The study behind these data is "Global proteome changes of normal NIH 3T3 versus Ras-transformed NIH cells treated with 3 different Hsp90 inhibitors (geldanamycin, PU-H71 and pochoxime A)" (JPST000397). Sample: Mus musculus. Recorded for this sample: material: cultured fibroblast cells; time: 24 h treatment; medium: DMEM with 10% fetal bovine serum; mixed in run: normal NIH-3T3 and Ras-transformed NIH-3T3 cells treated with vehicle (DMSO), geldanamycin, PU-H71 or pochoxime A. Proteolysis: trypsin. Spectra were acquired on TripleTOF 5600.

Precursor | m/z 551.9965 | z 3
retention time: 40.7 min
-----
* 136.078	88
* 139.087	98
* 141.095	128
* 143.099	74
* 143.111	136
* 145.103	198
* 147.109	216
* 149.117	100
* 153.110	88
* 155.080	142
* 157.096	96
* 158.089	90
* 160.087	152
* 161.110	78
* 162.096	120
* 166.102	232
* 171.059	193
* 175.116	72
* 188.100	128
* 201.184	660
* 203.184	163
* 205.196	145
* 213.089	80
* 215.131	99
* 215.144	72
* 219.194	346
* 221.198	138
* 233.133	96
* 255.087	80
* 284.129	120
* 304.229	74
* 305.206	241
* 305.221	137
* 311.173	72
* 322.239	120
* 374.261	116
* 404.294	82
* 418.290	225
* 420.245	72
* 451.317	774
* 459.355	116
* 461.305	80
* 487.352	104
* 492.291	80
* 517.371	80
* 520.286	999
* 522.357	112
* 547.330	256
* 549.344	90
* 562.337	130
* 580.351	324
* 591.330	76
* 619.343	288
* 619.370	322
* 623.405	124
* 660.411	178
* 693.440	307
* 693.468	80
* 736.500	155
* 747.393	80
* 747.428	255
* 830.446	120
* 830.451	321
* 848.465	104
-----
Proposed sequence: [iTRAQ8plex]-IELLEATEK[iTRAQ8plex]
ID confidence: 95%
Competing matches: none in contention
Modified residues: an iTRAQ 8-plex tag on the N-terminus and an iTRAQ 8-plex tag on K9; Cleavages seen: 4 of 8; Protein match: Structural maintenance of chromosomes protein 5 (Smc5, Q8CG46); Measured neutral mass: 1652.968 Da
Peak identities: 580.351 is y2; 418.290 is b1; 547.330 is b2; 660.411 is b3; 562.337 is y2-H2O; 305.206 is tag ion